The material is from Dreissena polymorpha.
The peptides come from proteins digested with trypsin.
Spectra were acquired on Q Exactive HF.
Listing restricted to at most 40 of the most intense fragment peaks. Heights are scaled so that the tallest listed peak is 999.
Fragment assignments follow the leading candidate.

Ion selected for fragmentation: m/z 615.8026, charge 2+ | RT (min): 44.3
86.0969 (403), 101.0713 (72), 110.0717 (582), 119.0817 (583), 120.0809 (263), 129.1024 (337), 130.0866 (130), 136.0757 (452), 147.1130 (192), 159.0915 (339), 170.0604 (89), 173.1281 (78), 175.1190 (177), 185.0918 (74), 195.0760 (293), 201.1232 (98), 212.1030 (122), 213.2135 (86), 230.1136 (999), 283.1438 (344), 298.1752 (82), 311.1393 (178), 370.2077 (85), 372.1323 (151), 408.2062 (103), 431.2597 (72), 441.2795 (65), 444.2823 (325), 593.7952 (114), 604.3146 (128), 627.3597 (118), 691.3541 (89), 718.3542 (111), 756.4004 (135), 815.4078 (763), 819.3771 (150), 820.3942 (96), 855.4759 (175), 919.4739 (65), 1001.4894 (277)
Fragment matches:
147.1130 → y1
444.2823 → y4
604.3146 → y5
718.3542 → y6
815.4078 → y7
408.2062 → y7++
1001.4894 → y8
230.1136 → b2
129.1024 → y1-H2O
130.0866 → y1-NH3
212.1030 → b2-H2O
173.1281 → SI-CO internal
185.0918 → PS internal
201.1232 → SI internal
298.1752 → PSI internal
372.1323 → PNC(cam) internal
86.0969 → L/I immonium
101.0713 → Q immonium
159.0915 → W immonium
Match: TQWPNC(cam)PSIK
Estimated probability: 0.99
Could also be: none
PTMs: carbamidomethylation on C6
Monoisotopic mass: 1229.5863 Da
Precursor mass error: +3.5 ppm
Matched intensity: 53%
Neutral mass: 1229.591 Da
Order taken from the database: T1-Q2, P7-I9